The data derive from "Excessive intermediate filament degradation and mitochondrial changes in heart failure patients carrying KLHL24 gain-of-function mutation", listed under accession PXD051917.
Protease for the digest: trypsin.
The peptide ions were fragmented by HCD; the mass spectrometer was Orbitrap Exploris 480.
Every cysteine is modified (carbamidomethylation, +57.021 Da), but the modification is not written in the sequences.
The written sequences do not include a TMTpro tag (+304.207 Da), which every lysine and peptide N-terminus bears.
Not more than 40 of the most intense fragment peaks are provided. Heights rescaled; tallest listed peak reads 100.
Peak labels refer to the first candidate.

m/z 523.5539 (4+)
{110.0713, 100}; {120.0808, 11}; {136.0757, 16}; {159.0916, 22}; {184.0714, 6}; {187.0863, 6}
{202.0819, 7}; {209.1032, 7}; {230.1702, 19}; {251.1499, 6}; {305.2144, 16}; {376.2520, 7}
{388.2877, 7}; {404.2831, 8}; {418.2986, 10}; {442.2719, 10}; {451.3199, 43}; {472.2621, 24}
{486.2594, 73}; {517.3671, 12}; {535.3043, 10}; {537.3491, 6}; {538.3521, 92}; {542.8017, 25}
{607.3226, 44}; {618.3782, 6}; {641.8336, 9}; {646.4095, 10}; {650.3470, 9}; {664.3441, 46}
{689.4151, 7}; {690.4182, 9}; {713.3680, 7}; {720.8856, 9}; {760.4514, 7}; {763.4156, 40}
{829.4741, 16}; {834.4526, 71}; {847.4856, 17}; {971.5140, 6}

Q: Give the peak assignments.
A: 451.3199 y1 +K; 538.3521 y2 +S; 535.3043 b2 +TE; 763.4156 b4 +LD; 834.4526 b5 +A; 971.5140 b6 +H; 486.2594 b6++; 542.8017 b7++ +L; 607.3226 b8++ +E; 664.3441 b9++ +N; 720.8856 b10++ +L; 209.1032 internal-AH; 251.1499 internal-HL; 110.0713 imm(H); 305.2144 intact tag

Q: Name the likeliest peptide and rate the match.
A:
1. TELDAHLENLLSK: secure, 99%

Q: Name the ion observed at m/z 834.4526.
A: The peak at m/z 834.4526 comes from b5, that is, the first 5 residues (TELDA), charge 1+.